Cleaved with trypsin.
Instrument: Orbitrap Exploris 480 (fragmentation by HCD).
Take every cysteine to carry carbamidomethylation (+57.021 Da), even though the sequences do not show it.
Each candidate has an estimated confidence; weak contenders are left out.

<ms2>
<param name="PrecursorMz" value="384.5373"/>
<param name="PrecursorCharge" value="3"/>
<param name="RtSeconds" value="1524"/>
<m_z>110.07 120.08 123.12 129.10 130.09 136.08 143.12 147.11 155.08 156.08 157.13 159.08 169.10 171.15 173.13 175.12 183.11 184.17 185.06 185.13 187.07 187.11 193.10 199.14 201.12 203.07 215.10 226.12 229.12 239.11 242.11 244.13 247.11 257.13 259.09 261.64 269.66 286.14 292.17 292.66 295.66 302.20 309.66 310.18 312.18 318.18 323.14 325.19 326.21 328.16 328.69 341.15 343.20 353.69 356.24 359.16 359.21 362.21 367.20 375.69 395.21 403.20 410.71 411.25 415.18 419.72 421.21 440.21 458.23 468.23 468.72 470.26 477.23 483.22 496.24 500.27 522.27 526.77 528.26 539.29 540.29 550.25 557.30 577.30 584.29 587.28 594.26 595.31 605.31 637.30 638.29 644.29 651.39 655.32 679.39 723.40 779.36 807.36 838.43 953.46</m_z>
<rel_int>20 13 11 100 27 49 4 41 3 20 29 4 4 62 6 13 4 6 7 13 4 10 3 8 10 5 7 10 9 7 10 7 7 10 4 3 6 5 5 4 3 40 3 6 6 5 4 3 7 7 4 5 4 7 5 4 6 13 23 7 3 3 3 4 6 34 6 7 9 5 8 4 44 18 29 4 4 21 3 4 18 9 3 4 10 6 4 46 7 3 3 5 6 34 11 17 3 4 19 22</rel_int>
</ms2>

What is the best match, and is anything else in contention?
VVDDKVEGYK
Chance of being right: 0.99

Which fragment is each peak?
y1-H2O (129.10) | y1-NH3 (130.09) | imm. Y (136.08) | y1 (147.11) | int(EG-CO) (159.08) | a2 (171.15) | int(EG) (187.07) | int(VD-CO) (187.11) | b2 (199.14) | int(VE-CO) (201.12) | int(VD) (215.10) | int(VE) (229.12) | int(DK) (244.13) | int(VEG) (286.14) | y2-H2O (292.17) | y2 (310.18) | int(DKV) (343.20) | y6-NH3^2+ (353.69) | int(DDK) (359.16) | y6^2+ (362.21) | y3 (367.20) | y7-H2O^2+ (410.71) | y7^2+ (419.72) | int(VDDK) (458.23) | y8-H2O^2+ (468.23) | y8-NH3^2+ (468.72) | y8^2+ (477.23) | y4 (496.24) | y9^2+ (526.77) | b5-H2O (539.29) | y5-H2O (577.30) | y5 (595.31) | y6 (723.40) | y7 (838.43) | y8 (953.46)

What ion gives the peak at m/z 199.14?
The peak at m/z 199.14 is assigned to b2, which represents the first 2 residues (VV), charge 1+.

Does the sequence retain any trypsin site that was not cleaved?
1 found, after K5.

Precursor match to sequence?
Error +2.7 ppm vs. calculated m/z 384.5363.

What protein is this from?
Ribosomal protein L4 (rpl4, Q7ZW95), residues 153 to 162.